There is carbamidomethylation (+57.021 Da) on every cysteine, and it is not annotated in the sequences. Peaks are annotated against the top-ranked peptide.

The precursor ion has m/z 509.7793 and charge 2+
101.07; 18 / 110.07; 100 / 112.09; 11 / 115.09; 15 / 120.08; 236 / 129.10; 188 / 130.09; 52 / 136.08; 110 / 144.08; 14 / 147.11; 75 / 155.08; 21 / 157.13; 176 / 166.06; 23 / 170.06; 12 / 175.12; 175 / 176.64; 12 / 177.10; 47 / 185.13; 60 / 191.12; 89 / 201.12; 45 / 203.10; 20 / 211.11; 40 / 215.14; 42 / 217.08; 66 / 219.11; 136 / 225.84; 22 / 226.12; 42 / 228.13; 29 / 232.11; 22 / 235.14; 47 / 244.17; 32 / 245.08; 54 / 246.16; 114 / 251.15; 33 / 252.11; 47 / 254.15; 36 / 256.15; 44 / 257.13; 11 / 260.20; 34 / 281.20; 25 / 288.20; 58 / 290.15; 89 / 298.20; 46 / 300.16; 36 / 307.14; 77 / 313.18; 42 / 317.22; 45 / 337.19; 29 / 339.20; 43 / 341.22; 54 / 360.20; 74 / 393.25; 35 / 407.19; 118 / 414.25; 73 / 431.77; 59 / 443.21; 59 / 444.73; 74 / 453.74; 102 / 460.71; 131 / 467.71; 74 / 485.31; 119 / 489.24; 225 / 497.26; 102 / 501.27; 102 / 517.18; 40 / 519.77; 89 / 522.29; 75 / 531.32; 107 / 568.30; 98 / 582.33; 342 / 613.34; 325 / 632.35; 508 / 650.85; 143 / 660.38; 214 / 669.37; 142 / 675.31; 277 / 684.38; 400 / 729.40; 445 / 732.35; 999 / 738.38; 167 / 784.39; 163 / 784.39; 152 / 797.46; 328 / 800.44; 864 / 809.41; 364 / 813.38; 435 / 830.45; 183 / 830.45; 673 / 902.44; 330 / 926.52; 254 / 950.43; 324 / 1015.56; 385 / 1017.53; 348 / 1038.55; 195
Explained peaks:
| m/z | ion |
|---|---|
| 112.09 | imm(R-NH3) |
| 120.08 | imm(F) |
| 175.12 | y1 |
| 191.12 | a2 |
| 219.11 | b2 |
| 246.16 | y2 |
| 256.15 | y5(2+) |
| 290.15 | b3 |
| 582.33 | y6 |
| 729.40 | y7 |
| 800.44 | y8 |
First choice: AFAFAPPAAR
Confidence in the match: confident, 99%
Modifications: none
Formula: C49H71N13O11
Intensity explained: 19%
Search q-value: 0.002
From protein: Small-subunit processome Utp12 domain-containing protein (CHLRE_10g438700v5, A0A2K3DAC8)
Species: Chlamydomonas reinhardtii
Observed mass: 1017.544 Da
Stretches of unproven order: A1-F2, P6-A8

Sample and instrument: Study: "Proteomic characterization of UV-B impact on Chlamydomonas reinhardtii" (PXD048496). The specimen is from Chlamydomonas reinhardtii. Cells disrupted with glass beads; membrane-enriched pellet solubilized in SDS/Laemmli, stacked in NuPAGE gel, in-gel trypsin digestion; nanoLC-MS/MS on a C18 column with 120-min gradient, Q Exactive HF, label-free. Sample conditions: material: cells, membrane-enriched pellet; treatment: UV-B; time: 16 h; medium: High Salt Medium. Protein cleavage by trypsin. The instrument in this experiment was Q Exactive HF.